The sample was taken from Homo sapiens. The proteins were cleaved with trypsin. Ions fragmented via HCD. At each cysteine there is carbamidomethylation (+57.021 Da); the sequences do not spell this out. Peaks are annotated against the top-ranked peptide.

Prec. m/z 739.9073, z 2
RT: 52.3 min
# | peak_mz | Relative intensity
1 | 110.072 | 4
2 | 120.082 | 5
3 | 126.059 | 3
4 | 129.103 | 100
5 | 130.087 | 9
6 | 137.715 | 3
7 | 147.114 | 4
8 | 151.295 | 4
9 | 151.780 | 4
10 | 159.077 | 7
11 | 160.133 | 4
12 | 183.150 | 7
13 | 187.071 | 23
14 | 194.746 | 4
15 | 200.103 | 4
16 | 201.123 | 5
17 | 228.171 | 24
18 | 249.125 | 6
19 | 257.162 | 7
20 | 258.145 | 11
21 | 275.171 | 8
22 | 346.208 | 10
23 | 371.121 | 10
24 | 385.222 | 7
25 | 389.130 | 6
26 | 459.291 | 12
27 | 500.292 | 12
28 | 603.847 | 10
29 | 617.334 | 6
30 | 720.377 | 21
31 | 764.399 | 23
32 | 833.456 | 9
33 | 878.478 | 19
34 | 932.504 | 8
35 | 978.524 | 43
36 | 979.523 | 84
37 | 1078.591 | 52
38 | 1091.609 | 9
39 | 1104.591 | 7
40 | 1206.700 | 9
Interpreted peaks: [(147.114, "y1"), (275.171, "y2"), (346.208, "y3"), (459.291, "y4"), (878.478, "y8"), (979.523, "y9"), (1078.591, "y10"), (1206.700, "y11"), (603.847, "y11++"), (500.292, "b4"), (129.103, "y1-H2O"), (130.087, "y1-NH3"), (257.162, "y2-H2O"), (258.145, "y2-NH3"), (159.077, "int(SA)"), (200.103, "int(AQ)"), (201.123, "int(VT)"), (228.171, "int(VK)"), (249.125, "int(TF)"), (120.082, "imm. F")]
Ranked matches:
1. (ac)-MVKVTFNSALAQK 0.99
Modifications: acetylation on the N-terminus; Elemental formula: C66H111N17O19S; Error: +2.5 ppm; Cleavages seen: 8 of 12; Measured neutral mass: 1477.800 Da